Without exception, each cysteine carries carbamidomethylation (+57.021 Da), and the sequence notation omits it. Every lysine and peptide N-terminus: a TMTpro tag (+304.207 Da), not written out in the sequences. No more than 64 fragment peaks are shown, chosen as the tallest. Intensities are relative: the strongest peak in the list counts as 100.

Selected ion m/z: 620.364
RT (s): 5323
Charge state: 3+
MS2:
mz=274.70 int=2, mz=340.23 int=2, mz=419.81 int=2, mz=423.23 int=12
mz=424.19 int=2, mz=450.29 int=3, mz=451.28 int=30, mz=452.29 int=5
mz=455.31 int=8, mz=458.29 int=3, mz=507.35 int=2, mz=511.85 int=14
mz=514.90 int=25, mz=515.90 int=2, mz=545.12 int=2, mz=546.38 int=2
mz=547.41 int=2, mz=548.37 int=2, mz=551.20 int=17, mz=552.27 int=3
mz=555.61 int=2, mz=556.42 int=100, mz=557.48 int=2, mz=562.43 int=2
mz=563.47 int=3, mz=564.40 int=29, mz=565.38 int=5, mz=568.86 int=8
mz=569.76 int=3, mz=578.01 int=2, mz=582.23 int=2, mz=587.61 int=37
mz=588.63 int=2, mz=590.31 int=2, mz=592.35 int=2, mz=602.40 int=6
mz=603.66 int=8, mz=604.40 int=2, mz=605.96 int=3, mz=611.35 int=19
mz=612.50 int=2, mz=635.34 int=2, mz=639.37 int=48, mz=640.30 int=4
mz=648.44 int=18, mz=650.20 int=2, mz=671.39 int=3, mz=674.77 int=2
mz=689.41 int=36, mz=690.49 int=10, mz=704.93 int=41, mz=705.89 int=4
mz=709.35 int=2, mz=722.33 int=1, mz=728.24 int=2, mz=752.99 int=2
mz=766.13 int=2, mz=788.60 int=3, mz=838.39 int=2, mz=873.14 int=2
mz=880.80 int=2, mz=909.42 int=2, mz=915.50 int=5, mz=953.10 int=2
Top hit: ASVFEALDSALK
How sure: secure
Mods: only the fixed ones; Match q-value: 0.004; Protein match: Sorbin and SH3 domain-containing protein 2 (SORBS2, O94875); Position in protein: 725-736; Species: Homo sapiens; Stretches of unproven order: A1-A6, L7-S9
Peaks accounted for:
y1	451.28
y2	564.40
y3	635.34
b6^2	455.31
b10^2	648.44
b11^2	704.93
b10-18^2	639.37
y1 isotope	452.29
y2 isotope	565.38

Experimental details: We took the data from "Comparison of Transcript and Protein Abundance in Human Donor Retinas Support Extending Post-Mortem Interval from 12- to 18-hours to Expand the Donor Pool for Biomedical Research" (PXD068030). organism=Homo sapiens. Recorded for this sample: material: retina (macular punch inferior to fovea); mixed in multiplex: post-mortem interval 12 h and 18 h, 7 donors; fraction: high pH fraction 31% acetonitrile. Protease for the digest: trypsin. Setup: Orbitrap Eclipse, CID. Fragments were measured at unit resolution, so match them within 0.5 m/z.